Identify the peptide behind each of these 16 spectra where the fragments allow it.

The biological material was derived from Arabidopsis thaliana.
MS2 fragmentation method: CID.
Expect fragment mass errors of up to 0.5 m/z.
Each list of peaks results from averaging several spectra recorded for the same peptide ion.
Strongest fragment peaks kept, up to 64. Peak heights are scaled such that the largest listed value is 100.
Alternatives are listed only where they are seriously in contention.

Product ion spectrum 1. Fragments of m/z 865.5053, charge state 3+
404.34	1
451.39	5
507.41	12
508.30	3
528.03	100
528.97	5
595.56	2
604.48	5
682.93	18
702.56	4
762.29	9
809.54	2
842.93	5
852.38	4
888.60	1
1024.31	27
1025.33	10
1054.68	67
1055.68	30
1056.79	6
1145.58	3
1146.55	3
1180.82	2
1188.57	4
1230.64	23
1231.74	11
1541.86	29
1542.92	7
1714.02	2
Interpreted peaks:
451.39	y1
1054.68	y7
528.03	y7++
682.93	y10++
404.34	b1
604.48	b3
1230.64	b9
1024.31	b17++
762.29	b12-H2O++
1055.68	y7 iso1
1231.74	b9 iso1
Suggested sequence: [+304.2054]-VAEPLTSDLPNVPPQLAPK[+304.2054]
Match confidence: fairly high

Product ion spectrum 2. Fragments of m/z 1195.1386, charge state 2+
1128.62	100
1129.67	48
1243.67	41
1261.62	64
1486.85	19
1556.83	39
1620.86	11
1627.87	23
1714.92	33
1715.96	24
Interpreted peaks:
1128.62	y10
1243.67	y11
1556.83	y14
1627.87	y15
1714.92	y16
1261.62	b10
1129.67	y10 iso1
1715.96	y16 iso1
Suggested sequence: [+304.2054]-AGELSAAEIDNLMTIVANPR
Match confidence: fairly high

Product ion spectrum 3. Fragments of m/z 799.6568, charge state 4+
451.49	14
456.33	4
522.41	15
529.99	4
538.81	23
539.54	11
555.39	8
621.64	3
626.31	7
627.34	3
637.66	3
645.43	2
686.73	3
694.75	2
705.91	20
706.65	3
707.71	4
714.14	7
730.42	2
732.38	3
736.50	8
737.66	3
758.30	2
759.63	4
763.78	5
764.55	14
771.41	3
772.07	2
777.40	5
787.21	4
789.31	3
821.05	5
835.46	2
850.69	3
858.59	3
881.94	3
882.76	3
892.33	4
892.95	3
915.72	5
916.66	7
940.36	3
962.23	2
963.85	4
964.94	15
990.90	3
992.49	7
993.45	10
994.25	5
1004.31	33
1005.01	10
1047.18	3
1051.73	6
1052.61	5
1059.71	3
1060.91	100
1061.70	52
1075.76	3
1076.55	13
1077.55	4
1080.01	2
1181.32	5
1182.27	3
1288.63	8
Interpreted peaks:
451.49	y1
522.41	y2
736.50	y4
835.46	y5
1076.55	y8
538.81	y8++
881.94	b13++
1004.31	b15++
1060.91	b16++
737.66	y4 iso1
1077.55	y8 iso1
Suggested sequence: [+304.2054]-NN[+0.9840]AGYPHNVVFDEDEIPSGVDVAK[+304.2054]
Match confidence: low
Could also be: [+304.2054]-N[+0.9840]NAGYPHNVVFDEDEIPSGVDVAK[+304.2054] (very low); [+304.2054]-NNAGYPHN[+0.9840]VVFDEDEIPSGVDVAK[+304.2054] (very low)
These differ only in where the modification sits.

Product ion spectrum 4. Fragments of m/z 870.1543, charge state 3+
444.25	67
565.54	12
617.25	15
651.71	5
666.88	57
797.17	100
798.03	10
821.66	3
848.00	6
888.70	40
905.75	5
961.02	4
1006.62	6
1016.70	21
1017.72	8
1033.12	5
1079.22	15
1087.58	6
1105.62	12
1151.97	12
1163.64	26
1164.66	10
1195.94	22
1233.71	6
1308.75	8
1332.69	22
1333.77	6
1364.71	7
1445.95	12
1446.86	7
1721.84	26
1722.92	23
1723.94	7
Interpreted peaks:
444.25	y5++
1016.70	y6
1163.64	y7
1006.62	b6
1105.62	b7
1233.71	b8
617.25	b8++
1332.69	b9
666.88	b9++
1445.95	b10
797.17	b11++
1721.84	b12
1087.58	b7-H2O
1017.72	y6 iso1
1164.66	y7 iso1
1333.77	b9 iso1
1446.86	b10 iso1
1722.92	b12 iso1
Suggested sequence: [+304.2054]-ALDSEWVQVIFEPPEIK[+304.2054]
Match confidence: fairly high

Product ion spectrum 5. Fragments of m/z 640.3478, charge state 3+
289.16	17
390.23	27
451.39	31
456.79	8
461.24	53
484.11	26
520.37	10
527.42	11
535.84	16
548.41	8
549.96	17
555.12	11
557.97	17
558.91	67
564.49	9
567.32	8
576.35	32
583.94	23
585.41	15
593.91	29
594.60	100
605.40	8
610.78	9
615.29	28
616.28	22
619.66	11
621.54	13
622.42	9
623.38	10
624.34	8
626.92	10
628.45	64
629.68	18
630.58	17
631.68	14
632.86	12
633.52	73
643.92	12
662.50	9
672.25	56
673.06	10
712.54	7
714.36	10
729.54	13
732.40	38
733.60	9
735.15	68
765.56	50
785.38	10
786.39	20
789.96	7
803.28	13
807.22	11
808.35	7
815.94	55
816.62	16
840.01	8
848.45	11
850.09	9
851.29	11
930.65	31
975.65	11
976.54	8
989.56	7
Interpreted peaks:
289.16	y2
390.23	y3
461.24	y4
576.35	y5
732.40	y7
989.56	y9
520.37	b2
930.65	b6
558.91	b7++
594.60	b8++
672.25	b10++
765.56	b12++
815.94	b13++
615.29	y6-H2O
786.39	y8-NH3
712.54	b4-H2O
549.96	b7-H2O++
585.41	b8-H2O++
605.40	a3
633.52	b3 or y6
643.92	y12++ or b9++
Suggested sequence: [+304.2054]-TNIPSIWAVGDATNR
Match confidence: high

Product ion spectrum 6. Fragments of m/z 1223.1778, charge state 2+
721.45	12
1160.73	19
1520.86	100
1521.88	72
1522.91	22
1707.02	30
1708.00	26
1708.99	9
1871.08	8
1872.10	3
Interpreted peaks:
1520.86	y13
1707.02	y14
721.45	b4-H2O
1521.88	y13 iso1
1708.00	y14 iso1
Suggested sequence: [+304.2054]-LGTYWPYTPSIQLLYGLR
Match confidence: low

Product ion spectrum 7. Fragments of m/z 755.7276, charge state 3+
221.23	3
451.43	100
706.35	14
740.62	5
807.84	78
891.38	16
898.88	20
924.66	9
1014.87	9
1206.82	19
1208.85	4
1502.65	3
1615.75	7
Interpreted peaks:
451.43	y1
924.66	y5
891.38	b5
807.84	b11++
1615.75	y11-NH3
898.88	b13-H2O++
Suggested sequence: [+304.2054]-AAWEEYDATC[+57.0215]LISK[+304.2054]
Match confidence: low

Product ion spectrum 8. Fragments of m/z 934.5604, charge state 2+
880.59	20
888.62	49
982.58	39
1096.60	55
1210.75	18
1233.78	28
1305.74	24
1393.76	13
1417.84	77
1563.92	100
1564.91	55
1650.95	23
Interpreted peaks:
880.59	y5
1096.60	y7
1393.76	y10
1233.78	b9
1417.84	b11
1305.74	y9-NH3
Suggested sequence: [+304.2054]-LGALLDTMNALK[+304.2054]
Match confidence: fairly high

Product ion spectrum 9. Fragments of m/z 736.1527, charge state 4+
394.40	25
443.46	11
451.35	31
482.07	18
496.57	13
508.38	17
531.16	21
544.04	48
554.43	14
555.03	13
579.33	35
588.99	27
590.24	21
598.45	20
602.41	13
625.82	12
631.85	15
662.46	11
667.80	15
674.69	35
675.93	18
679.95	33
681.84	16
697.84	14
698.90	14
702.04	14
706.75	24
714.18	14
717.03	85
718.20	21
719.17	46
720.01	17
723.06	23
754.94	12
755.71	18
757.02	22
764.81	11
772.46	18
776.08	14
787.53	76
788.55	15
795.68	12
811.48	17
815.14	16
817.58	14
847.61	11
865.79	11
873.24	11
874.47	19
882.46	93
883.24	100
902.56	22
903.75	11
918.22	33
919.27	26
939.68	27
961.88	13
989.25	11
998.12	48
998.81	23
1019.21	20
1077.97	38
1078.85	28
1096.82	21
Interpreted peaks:
451.35	y1
508.38	y2
882.46	y14++
918.22	y15++
998.12	y16++
1077.97	y17++
674.69	b4
787.53	b5
1096.82	b18++
902.56	y6-H2O
788.55	b5 iso1
903.75	y6-H2O iso1
Suggested sequence: [+304.2054]-LNAAIC[+57.0215]C[+57.0215]APALAFGTWGLLEGK[+304.2054]
Match confidence: fairly high

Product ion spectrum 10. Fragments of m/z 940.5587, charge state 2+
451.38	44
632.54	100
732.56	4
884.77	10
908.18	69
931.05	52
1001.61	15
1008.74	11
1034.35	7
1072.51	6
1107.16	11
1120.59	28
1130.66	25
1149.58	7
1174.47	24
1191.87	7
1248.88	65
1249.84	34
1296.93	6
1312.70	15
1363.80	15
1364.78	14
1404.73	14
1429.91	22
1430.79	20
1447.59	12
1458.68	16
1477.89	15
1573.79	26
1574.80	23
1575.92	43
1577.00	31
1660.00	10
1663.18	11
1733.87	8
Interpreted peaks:
451.38	y1
1120.59	y7
1191.87	y8
1248.88	y9
1363.80	y10
632.54	b3
1001.61	b8
1130.66	b9
1429.91	b11
1249.84	y9 iso1
1364.78	y10 iso1
1430.79	b11 iso1
Suggested sequence: [+304.2054]-VIDGAIGAEWLK[+304.2054]
Match confidence: high

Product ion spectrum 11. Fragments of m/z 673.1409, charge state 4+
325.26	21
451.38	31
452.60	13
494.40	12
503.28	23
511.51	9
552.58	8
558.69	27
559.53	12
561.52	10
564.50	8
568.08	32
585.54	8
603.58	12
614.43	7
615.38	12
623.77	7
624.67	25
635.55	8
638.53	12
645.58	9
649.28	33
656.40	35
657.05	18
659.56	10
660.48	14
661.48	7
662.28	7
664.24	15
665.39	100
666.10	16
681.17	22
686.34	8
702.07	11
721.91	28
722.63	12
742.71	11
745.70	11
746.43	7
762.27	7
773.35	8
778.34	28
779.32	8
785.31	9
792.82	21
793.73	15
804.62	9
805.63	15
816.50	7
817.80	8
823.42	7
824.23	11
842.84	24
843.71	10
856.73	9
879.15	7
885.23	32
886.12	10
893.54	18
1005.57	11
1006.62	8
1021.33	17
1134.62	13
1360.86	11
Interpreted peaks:
451.38	y1
552.58	y2
649.28	y3
325.26	y3++
762.27	y4
665.39	y10++
721.91	y11++
778.34	y12++
842.84	y13++
893.54	y14++
645.58	b3
773.35	b4
1005.57	b6
1134.62	b7
568.08	b7++
1360.86	b9
681.17	b9++
1021.33	b16++
656.40	y10-H2O++
805.63	b12-H2O++
1006.62	b6 iso1
Suggested sequence: [+304.2054]-IVQQMTEIIPGLQGDLPTK[+304.2054]
Match confidence: high

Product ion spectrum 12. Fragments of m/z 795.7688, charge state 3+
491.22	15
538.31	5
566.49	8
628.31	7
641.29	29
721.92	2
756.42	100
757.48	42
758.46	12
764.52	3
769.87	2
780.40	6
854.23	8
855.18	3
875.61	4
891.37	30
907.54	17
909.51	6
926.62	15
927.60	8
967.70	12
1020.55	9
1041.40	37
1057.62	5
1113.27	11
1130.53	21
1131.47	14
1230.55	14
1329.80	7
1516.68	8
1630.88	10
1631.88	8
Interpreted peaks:
756.42	y4
926.62	y6
1057.62	y7
628.31	y9++
967.70	y15++
1130.53	b7
1516.68	b11
641.29	y3-H2O
909.51	y6-NH3
757.48	y4 iso1
927.60	y6 iso1
1131.47	b7 iso1
Suggested sequence: [+304.2054]-FLDMFGDVVMGIPHAK[+304.2054]
Match confidence: fairly high

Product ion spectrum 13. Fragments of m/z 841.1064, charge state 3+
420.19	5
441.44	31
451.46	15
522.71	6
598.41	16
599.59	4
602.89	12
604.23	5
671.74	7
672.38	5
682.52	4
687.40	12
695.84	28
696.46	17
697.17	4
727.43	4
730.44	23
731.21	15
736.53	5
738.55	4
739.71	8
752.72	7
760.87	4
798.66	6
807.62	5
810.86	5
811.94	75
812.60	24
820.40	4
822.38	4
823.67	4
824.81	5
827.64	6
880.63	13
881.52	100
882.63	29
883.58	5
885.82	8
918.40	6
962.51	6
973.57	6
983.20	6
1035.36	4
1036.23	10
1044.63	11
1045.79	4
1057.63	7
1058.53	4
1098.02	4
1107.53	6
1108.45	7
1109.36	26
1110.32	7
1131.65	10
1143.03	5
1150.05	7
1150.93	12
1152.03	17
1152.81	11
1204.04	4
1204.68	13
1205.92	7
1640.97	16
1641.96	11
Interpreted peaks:
451.46	y1
598.41	y2
727.43	y3
881.52	y5
441.44	y5++
1044.63	y6
1131.65	y7
420.19	b1
687.40	b4
1057.63	b7
1204.68	b8
602.89	b8++
695.84	b9++
1640.97	b11
962.51	b14++
1036.23	b15++
730.44	b10-H2O++
811.94	b11-H2O++
599.59	y2 iso1
882.63	y5 iso1
1045.79	y6 iso1
1058.53	b7 iso1
1641.96	b11 iso1
Suggested sequence: [+304.2054]-DGPLPC[+57.0215]LFWSYPGEFK[+304.2054]
Match confidence: high

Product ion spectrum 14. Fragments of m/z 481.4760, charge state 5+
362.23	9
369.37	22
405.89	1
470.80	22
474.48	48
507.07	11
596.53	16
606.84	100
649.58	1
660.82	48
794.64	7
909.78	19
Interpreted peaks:
606.84	y8++
369.37	b1++
596.53	b4++
660.82	b5++
794.64	b8-H2O++
Suggested sequence: [+304.2054]-K[+304.2054]FC[+57.0215]FEPTSFTVK[+304.2054]
Match confidence: fairly high

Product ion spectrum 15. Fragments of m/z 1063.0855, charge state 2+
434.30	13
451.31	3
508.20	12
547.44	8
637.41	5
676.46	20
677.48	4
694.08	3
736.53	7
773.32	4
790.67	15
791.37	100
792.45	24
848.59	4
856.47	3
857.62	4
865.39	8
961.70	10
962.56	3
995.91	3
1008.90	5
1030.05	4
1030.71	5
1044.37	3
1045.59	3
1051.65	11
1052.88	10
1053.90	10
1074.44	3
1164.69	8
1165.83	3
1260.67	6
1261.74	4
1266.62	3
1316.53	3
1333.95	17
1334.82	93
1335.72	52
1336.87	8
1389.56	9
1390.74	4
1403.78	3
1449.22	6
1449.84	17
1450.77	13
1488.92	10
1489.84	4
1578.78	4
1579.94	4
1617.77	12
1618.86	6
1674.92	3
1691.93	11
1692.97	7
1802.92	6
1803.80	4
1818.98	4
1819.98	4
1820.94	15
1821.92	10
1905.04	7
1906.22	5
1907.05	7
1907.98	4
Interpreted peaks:
451.31	y1
508.20	y2
637.41	y3
736.53	y4
865.39	y5
1051.65	y6
1164.69	y7
1334.82	y9
1449.84	y10
1578.78	y11
1691.93	y12
434.30	b1
547.44	b2
676.46	b3
791.37	b4
961.70	b6
1389.56	b9
1488.92	b10
1617.77	b11
773.32	b4-H2O
677.48	b3 iso1
792.45	b4 iso1
962.56	b6 iso1
1165.83	y7 iso1
1335.72	y9 iso1
1390.74	b9 iso1
1450.77	y10 iso1
1489.84	b10 iso1
1579.94	y11 iso1
1618.86	b11 iso1
1692.97	y12 iso1
Suggested sequence: [+304.2054]-EIEN[+0.9840]GILWEVEGK[+304.2054]
Match confidence: high

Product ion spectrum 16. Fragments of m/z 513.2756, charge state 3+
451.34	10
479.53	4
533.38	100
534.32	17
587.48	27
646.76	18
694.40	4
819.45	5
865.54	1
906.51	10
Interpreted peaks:
533.38	y5
819.45	b5
906.51	b6
646.76	b10++
587.48	b9-H2O++
534.32	y5 iso1
Suggested sequence: [+304.2054]-VADDNSVSVTAR
Match confidence: fairly high